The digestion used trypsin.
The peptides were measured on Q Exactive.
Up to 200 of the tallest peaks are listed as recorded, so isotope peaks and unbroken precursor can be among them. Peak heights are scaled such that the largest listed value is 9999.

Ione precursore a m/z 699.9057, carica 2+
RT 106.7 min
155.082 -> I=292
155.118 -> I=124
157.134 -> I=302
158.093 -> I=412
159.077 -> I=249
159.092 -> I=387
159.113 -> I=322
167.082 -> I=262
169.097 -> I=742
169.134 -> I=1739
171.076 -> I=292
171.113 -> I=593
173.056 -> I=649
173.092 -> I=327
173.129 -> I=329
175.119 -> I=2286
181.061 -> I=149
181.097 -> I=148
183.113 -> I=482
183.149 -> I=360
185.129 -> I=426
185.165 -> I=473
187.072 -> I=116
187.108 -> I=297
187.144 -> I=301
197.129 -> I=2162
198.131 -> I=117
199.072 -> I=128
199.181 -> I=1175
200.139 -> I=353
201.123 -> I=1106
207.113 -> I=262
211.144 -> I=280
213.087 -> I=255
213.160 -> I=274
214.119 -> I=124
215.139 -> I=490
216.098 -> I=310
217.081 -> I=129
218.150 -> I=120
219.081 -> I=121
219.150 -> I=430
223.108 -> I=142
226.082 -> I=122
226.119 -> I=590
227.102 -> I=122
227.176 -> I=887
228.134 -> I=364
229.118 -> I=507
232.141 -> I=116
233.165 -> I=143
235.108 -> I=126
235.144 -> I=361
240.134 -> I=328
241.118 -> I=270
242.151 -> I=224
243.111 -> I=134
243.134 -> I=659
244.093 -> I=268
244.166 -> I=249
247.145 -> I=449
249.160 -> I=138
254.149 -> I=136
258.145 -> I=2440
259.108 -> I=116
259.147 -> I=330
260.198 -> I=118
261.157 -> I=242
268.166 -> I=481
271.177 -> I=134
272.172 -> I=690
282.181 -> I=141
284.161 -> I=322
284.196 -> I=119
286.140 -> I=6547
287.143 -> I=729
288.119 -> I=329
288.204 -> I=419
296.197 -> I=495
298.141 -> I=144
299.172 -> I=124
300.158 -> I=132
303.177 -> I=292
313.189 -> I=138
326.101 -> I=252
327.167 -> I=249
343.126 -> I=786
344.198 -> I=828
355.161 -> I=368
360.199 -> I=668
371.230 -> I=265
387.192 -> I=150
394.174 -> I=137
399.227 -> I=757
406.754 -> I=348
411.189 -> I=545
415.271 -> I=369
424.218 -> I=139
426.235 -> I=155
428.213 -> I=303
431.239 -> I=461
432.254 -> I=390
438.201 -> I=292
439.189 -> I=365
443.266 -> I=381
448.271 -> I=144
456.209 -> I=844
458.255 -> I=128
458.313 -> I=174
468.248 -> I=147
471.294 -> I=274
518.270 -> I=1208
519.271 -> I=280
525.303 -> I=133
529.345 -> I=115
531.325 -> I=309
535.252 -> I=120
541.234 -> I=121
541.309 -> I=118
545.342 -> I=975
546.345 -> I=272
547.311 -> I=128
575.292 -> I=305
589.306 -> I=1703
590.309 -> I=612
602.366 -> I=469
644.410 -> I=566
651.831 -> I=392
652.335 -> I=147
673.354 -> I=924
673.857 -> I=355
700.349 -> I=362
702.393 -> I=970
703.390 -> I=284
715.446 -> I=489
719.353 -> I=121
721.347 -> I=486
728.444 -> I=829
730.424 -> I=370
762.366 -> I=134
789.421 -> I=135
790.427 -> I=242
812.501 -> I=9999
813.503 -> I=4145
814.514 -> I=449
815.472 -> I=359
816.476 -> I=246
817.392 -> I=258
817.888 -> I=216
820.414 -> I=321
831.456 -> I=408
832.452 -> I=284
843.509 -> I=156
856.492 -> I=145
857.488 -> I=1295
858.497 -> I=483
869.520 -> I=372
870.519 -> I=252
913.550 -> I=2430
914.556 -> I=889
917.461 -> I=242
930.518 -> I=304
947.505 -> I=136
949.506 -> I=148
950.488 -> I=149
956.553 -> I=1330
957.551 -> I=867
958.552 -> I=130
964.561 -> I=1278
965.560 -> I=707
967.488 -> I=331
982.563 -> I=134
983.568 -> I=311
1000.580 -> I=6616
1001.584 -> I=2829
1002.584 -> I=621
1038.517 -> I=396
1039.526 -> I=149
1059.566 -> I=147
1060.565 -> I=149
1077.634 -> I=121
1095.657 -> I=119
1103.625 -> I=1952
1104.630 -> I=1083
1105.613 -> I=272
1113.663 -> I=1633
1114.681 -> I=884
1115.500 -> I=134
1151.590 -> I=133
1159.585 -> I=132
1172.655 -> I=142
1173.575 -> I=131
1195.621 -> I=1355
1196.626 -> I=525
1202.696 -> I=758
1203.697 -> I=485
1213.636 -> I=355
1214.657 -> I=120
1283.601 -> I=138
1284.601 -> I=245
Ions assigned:
ion	m/z
y1	175.119
y2	288.204
y4	458.313
y5	545.342
y6	644.410
y7	715.446
y8	812.501
y8 2+	406.754
y9	913.550
y10	1000.580
y11	1113.663
b2	173.056
b3	286.140
b4	399.227
y1-NH3	158.093
y2-NH3	271.177
y9-H2O 2+	448.271
y10-H2O	982.563
y11-H2O	1095.657
b5-H2O	468.248
a3	258.145
a4	371.230
internal SA	159.077
internal VS-CO	159.113
internal PA	169.097
internal GL	171.113
internal LS-CO	173.129
internal LS-H2O	183.113
internal VI-CO	185.165
internal VS	187.108
internal LL-CO	199.181
internal LS	201.123
internal VI	213.160
internal LL	227.176
internal PAV	268.166
internal GLL	284.196
internal PAVSA	426.235
internal PAVSAV	525.303
a3 isotope	259.147
b3 isotope	287.143
y5 isotope	546.345
y8 isotope	813.503
y9 isotope	914.556
y10 isotope	1001.584
y10 2nd isotope	1002.584
Interpretation: DGLLSTPAVSAVIR
Estimated probability: 0.99
Monoisotopic mass: 1397.7878 Da
Mass error: +6.4 ppm
Backbone bonds with an ion: 11 of 13
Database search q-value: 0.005
Neutral mass: 1397.797 Da
Residues the ladder does not order: D1-G2, A11-V12